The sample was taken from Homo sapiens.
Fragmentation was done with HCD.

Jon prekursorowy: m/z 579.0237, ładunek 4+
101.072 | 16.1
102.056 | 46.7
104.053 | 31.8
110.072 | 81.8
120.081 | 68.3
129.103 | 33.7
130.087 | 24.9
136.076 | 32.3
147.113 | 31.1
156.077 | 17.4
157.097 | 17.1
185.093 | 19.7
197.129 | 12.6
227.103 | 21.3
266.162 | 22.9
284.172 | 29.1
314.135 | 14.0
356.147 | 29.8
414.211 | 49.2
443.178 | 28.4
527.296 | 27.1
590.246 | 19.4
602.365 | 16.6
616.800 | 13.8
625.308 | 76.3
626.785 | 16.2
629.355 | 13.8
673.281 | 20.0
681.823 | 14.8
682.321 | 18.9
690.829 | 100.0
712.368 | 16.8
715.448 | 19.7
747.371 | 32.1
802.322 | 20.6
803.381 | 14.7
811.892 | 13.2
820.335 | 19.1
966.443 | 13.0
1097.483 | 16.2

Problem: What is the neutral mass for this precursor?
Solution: Result 2312.066 Da; calc: (m/z − 1.00728) × 4.

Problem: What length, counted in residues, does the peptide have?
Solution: Its length is 18 residues.

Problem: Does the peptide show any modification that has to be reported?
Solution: No, none to report.

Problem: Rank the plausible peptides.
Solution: SPEEFTEIMNQREQFYHK, very strong

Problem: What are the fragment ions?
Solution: {"imm Q": 101.072, "imm E": 102.056, "imm M": 104.053, "imm H": 110.072, "imm F": 120.081, "y1-H2O": 129.103, "y1-NH3": 130.087, "imm Y": 136.076, "y1": 147.113, "a2": 157.097, "b2": 185.093, "internal PE": 227.103, "y2-H2O": 266.162, "y2": 284.172, "b3": 314.135, "internal PEE": 356.147, "internal QRE": 414.211, "b4": 443.178, "b5": 590.246, "y9-NH3++": 616.800, "y9++": 625.308, "b6-H2O": 673.281, "y10-H2O++": 681.823, "y10-NH3++": 682.321, "y10++": 690.829, "y11++": 747.371, "b7-H2O": 802.322, "y12-NH3++": 803.381, "y12++": 811.892, "b7": 820.335}